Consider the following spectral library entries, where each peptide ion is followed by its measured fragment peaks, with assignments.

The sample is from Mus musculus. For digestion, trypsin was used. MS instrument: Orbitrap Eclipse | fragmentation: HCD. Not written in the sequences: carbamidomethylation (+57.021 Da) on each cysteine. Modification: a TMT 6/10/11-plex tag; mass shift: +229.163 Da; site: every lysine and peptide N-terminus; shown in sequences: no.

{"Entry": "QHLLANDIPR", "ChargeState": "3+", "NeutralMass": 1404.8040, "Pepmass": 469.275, "data": [[110.071, 49, "imm H"], [112.087, 2, "imm R-NH3"], [115.087, 3], [116.071, 2], [120.081, 5], [136.076, 2], [140.082, 6], [141.066, 1], [157.097, 2], [157.108, 1, "y1-H2O"], [157.133, 3, "internal LA-CO"], [158.092, 6, "y1-NH3"], [166.061, 1], [169.061, 1], [173.149, 4], [175.119, 22, "y1"], [175.156, 1], [176.160, 3], [181.575, 4], [185.103, 1], [185.128, 3, "internal LA"], [186.087, 5, "internal AN"], [186.153, 2], [188.159, 2], [199.180, 3, "internal LL-CO"], [201.123, 2], [202.082, 2, "internal ND-CO"], [205.108, 1], [209.103, 1], [211.144, 1, "internal IP"], [212.139, 4], [221.103, 2], [225.144, 1], [225.637, 10], [227.175, 1, "internal LL"], [230.077, 6, "internal ND"], [230.150, 2], [230.170, 30, "whole tag"], [234.150, 49], [237.134, 1], [247.197, 7], [248.147, 21, "b2++"], [248.181, 4], [254.161, 2, "y2-H2O"], [255.145, 32, "y2-NH3"], [272.172, 25, "y2"], [284.088, 2], [290.692, 5], [299.171, 1, "internal LAN"], [301.114, 18, "internal AND"], [304.689, 6, "b3++"], [315.259, 1], [321.647, 1], [330.234, 23, "a1"], [342.234, 1], [343.161, 2, "internal NDI"], [343.254, 3], [349.234, 1], [350.158, 1], [351.166, 1], [358.229, 75, "b1"], [361.232, 1, "b4++"], [367.245, 1, "y3-H2O"], [368.229, 3, "y3-NH3"], [369.177, 2], [376.276, 16], [385.256, 33, "y3"], [386.203, 2], [391.676, 2], [400.681, 1], [414.198, 6, "internal LAND"], [451.298, 3], [457.297, 3], [463.307, 1], [467.292, 33, "a2"], [483.258, 1, "y4-NH3"], [489.359, 4], [491.780, 1], [494.797, 1], [495.287, 100, "b2"], [500.283, 6, "y4"], [542.304, 1], [560.397, 3], [580.376, 4, "a3"], [584.848, 2], [597.299, 3, "y5-NH3"], [608.371, 9, "b3"], [614.325, 9, "y5"], [668.337, 2, "y6-NH3"], [685.362, 23, "y6"], [691.398, 1], [768.491, 1], [798.445, 11, "y7"], [911.530, 1, "y8"]]}
Chance of being right: 99%

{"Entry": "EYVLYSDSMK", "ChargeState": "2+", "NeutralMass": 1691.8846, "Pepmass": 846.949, "data": [[110.071, 13], [115.087, 1], [120.081, 4], [124.087, 3], [136.076, 9, "imm Y"], [155.126, 1], [158.092, 1], [159.092, 2], [159.133, 1], [167.082, 1], [171.077, 1], [173.149, 6], [175.119, 5], [175.156, 3], [176.159, 6], [181.097, 1], [181.571, 7], [181.578, 4], [183.149, 1], [186.153, 7], [188.159, 8], [212.103, 2], [213.087, 1], [219.147, 1], [221.160, 2], [227.114, 1], [229.167, 3], [229.186, 2], [230.170, 100, "whole tag"], [235.119, 2], [235.144, 3, "internal YV-CO"], [244.093, 1], [247.197, 4], [248.181, 12], [260.205, 1], [263.138, 2, "internal YV"], [273.212, 8], [287.192, 1], [287.228, 2], [289.207, 1], [290.098, 1, "internal SDS"], [293.113, 1], [301.207, 5], [301.244, 3], [313.243, 2], [315.259, 2], [316.218, 1], [317.202, 2], [330.233, 4], [331.218, 18, "a1"], [331.254, 2], [343.254, 3], [345.197, 3], [358.229, 5], [359.213, 34, "b1"], [359.249, 1, "y1-NH3"], [376.276, 29, "y1"], [386.260, 1], [386.297, 1], [393.234, 2], [414.291, 2], [459.313, 3], [471.313, 1], [473.328, 6], [494.281, 14, "a2"], [507.316, 3, "y2"], [521.292, 3], [522.276, 35, "b2"], [529.318, 8], [544.331, 1], [588.355, 2], [593.349, 9, "a3"], [594.348, 13, "y3"], [620.360, 2], [621.344, 24, "b3"], [641.297, 1], [657.374, 1], [672.413, 2], [684.353, 2], [706.434, 2, "a4"], [709.376, 3, "y4"], [732.412, 3], [734.428, 12, "b4"], [796.407, 6, "y5"], [814.986, 2], [815.443, 3], [869.498, 2, "a5"], [871.545, 1], [897.491, 4, "b5"], [900.535, 2], [928.530, 3], [959.470, 7, "y6"], [1072.553, 4, "y7"], [1099.548, 6, "b7"], [1120.511, 1], [1171.617, 1, "y8"], [1186.585, 1, "b8"], [1298.658, 1], [1334.683, 2, "y9"], [1534.762, 1]]}
Chance of being right: 99%

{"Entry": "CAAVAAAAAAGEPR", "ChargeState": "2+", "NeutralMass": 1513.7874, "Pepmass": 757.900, "data": [[112.087, 3, "imm R-NH3"], [115.087, 9, "internal AA-CO"], [116.071, 3], [140.082, 10], [143.081, 7, "internal AA"], [158.092, 11, "y1-NH3"], [169.097, 4], [173.149, 5], [175.119, 33, "y1"], [175.156, 2], [176.159, 7], [181.576, 4], [186.153, 6], [187.071, 2, "internal GE"], [188.159, 9], [195.113, 2], [197.128, 2], [209.092, 2], [212.139, 8], [213.123, 3], [214.118, 12, "internal AAA"], [230.150, 4], [230.170, 57, "whole tag"], [232.075, 4], [240.134, 2], [242.150, 10, "internal AAV"], [247.196, 3], [248.180, 4], [254.161, 5, "y2-H2O"], [255.145, 49, "y2-NH3"], [257.161, 3], [258.108, 3, "internal AGE"], [268.165, 2], [271.140, 3, "internal AAAG"], [272.171, 100, "y2"], [273.212, 8], [285.155, 13, "internal AAAA"], [285.192, 2], [299.192, 4], [303.112, 9], [311.171, 4], [313.187, 8, "internal AAVA"], [316.175, 3], [328.198, 3], [329.145, 3, "internal AAGE"], [339.202, 4], [342.177, 2], [345.197, 12], [351.694, 18], [356.192, 11], [356.229, 4], [362.206, 37, "a1"], [366.177, 4], [370.228, 5], [374.149, 2], [376.275, 3], [382.208, 3], [384.224, 10], [387.212, 18], [390.201, 47, "b1"], [400.183, 2], [410.239, 3], [413.214, 2], [422.731, 8], [423.198, 3], [427.230, 5], [432.229, 4], [433.243, 18, "a2"], [445.185, 2], [455.261, 8], [458.235, 3, "y4"], [461.237, 41, "b2"], [504.280, 14, "a3"], [516.334, 2], [526.298, 6], [529.272, 3, "y5"], [532.274, 59, "b3"], [542.256, 2], [544.254, 2], [600.309, 3, "y6"], [603.348, 7, "a4"], [631.343, 47, "b4"], [671.346, 3, "y7"], [702.380, 42, "b5"], [742.383, 4, "y8"], [773.417, 30, "b6"], [813.419, 7, "y9"], [844.453, 17, "b7"], [884.457, 14, "y10"], [915.490, 10, "b8"], [983.525, 7, "y11"], [986.527, 5, "b9"], [1054.562, 7, "y12"], [1125.599, 10, "y13"], [1285.628, 7], [1339.643, 2], [1356.665, 11], [1357.664, 14], [1359.675, 12], [1360.672, 13]]}
Chance of being right: 99%

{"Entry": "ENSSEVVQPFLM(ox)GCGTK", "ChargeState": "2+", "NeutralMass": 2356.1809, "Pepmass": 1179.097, "data": [[110.071, 3], [120.081, 8, "imm F"], [136.076, 2], [138.055, 3], [171.112, 2], [173.149, 6], [175.119, 3], [175.156, 3], [176.159, 5], [181.574, 23], [186.153, 9], [188.159, 7], [197.128, 2], [202.082, 2, "internal NS"], [208.108, 3], [217.081, 2, "internal SE"], [217.133, 7, "internal PF-CO"], [228.134, 3, "internal VQ"], [229.118, 2, "internal EV"], [229.166, 3], [230.170, 100, "whole tag"], [233.165, 2], [235.107, 2], [245.128, 8, "internal PF"], [248.180, 5], [258.109, 2], [273.212, 5], [277.118, 2], [286.103, 3], [300.154, 2], [301.207, 2], [301.243, 3], [313.243, 1], [315.259, 2], [316.149, 3, "internal SEV"], [322.208, 1], [327.202, 2, "internal VVQ"], [328.165, 2], [331.217, 20, "a1"], [343.254, 2], [358.212, 4, "internal PFL"], [359.212, 23, "b1"], [359.249, 2, "y1-NH3"], [376.238, 3], [376.275, 37, "y1"], [400.146, 2], [402.253, 2], [418.156, 2, "internal NSSE"], [428.234, 2], [441.249, 3], [445.260, 6, "a2"], [456.230, 2, "b2-NH3"], [458.280, 2], [473.255, 15, "b2"], [473.328, 2], [477.323, 7, "y2"], [505.318, 2], [532.292, 11, "a3"], [534.344, 19, "y3"], [537.246, 2], [560.287, 16, "b3"], [594.276, 1], [597.278, 2], [603.365, 2], [619.324, 14, "a4"], [629.309, 5, "b4-H2O"], [647.318, 23, "b4"], [677.348, 2, "y4-NH3"], [694.374, 5, "y4"], [730.355, 4], [748.366, 34, "a5"], [751.396, 16, "y5"], [758.350, 11, "b5-H2O"], [759.343, 3], [775.355, 2], [776.361, 83, "b5"], [806.403, 2], [808.415, 2], [829.419, 2], [834.432, 14, "y6-CH4SO"], [847.434, 14, "y13-NH3++"], [857.418, 2, "b6-H2O"], [858.403, 2, "b6-NH3"], [862.427, 2], [875.429, 46, "b6"], [892.459, 2], [946.502, 6, "a7"], [947.510, 8], [957.484, 2], [974.498, 19, "b7"], [991.524, 5], [1074.558, 3, "a8"], [1085.541, 2], [1094.592, 2, "y8-CH4SO"], [1095.585, 4], [1102.554, 13, "b8"], [1147.588, 1], [1191.635, 10, "y9-CH4SO"], [1192.637, 12, "y9-CH4SO isotope"], [1302.668, 4]]}
Chance of being right: 99%

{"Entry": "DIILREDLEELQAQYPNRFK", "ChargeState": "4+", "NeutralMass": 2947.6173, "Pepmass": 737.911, "data": [[110.071, 26], [115.087, 7], [120.081, 13, "imm F"], [136.076, 37, "imm Y"], [173.149, 8], [175.119, 11], [181.576, 17], [186.153, 7], [188.159, 8], [200.103, 14, "internal QA"], [201.123, 9], [212.103, 9, "internal PN"], [215.139, 8, "internal LE-CO"], [230.170, 100, "whole tag"], [242.149, 7, "internal LQ"], [243.134, 11, "internal LE"], [245.077, 8, "internal ED"], [248.181, 22], [253.166, 14], [259.092, 9, "internal EE"], [273.212, 14], [345.197, 52, "b1"], [351.177, 10], [359.212, 7], [372.176, 10, "internal LEE"], [376.275, 55, "y1"], [384.151, 12], [420.779, 13, "b5++"], [430.286, 16, "a2"], [437.261, 15, "y5-NH3++"], [445.774, 13, "y5++"], [458.281, 44, "b2"], [471.303, 9], [485.300, 7, "b6++"], [488.255, 8], [493.813, 7], [494.308, 8], [506.821, 20], [523.344, 29, "y2"], [527.305, 8, "y6++"], [542.813, 95, "b7++"], [571.365, 61, "b3"], [599.352, 8, "b8++"], [599.855, 9, "b8++ isotope"], [601.339, 7], [622.349, 7], [626.854, 19, "y8++"], [649.879, 10], [662.418, 7, "y3-NH3"], [663.877, 27, "b9++"], [684.449, 26, "b4"], [690.882, 21, "y9++"], [701.475, 8], [706.417, 7], [714.401, 19], [728.398, 71, "b10++"], [733.413, 9, "precursor-H2O++++"], [733.907, 16], [740.430, 10], [747.424, 22, "y10++"], [770.942, 10], [776.461, 14, "y4-NH3"], [784.940, 31, "b11++"], [793.450, 10], [811.945, 19, "y11++"], [812.447, 25, "y11++ isotope"], [823.523, 16, "b5-NH3"], [831.453, 7], [834.971, 10], [848.969, 46, "b12++"], [856.494, 8], [864.794, 9], [868.814, 10, "y19+++"], [869.149, 27, "y19+++ isotope"], [873.513, 44, "y5-NH3"], [876.467, 21, "y12++"], [884.486, 21, "b13++"], [890.539, 23, "y5"], [893.502, 8], [907.492, 12], [925.496, 15], [930.502, 7], [930.836, 14], [931.170, 50], [948.516, 15, "b14++"], [991.024, 9], [1036.576, 10, "y6-NH3"], [1053.602, 12, "y6"], [1055.042, 7, "y15++"], [1055.543, 14, "y15++ isotope"], [1067.592, 33, "b7-NH3"], [1095.574, 7], [1181.663, 10, "y7"], [1252.698, 13, "y8"], [1317.189, 7], [1380.754, 7, "y9"], [1455.785, 9, "b10"], [1707.882, 8], [1708.887, 9], [1710.892, 7]]}
Chance of being right: 99%